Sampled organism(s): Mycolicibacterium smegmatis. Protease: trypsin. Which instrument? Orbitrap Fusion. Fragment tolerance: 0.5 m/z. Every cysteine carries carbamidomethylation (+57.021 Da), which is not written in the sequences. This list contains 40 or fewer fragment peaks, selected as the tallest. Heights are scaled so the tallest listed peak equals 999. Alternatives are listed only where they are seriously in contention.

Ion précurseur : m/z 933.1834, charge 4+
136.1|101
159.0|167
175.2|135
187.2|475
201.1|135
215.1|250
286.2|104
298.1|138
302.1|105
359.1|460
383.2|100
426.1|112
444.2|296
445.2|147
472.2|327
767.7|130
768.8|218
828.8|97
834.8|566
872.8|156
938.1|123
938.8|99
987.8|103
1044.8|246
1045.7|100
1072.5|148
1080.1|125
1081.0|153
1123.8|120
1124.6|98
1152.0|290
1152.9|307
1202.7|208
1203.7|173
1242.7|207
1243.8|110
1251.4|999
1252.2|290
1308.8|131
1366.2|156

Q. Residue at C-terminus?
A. Arginine, written R.

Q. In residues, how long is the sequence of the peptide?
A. Its length is 34 residues.

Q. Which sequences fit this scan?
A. DADGIVTLTLDDPTGSANVMNEHYKESMHNAVER
Assignment confidence: 0.99

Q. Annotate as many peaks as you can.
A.
136.1  immonium Y
159.0  a2
175.2  y1
187.2  b2
286.2  y2-H2O or b6 2+
302.1  b3
359.1  b4
472.2  b5
834.8  y22 3+
872.8  y23 3+ or y14 2+
938.1  y15 2+
1044.8  y17 2+
1072.5  y9
1080.1  y18 2+
1123.8  y19 2+
1152.0  y20 2+
1202.7  y21 2+
1251.4  y22 2+
1308.8  y23 2+
1366.2  y24 2+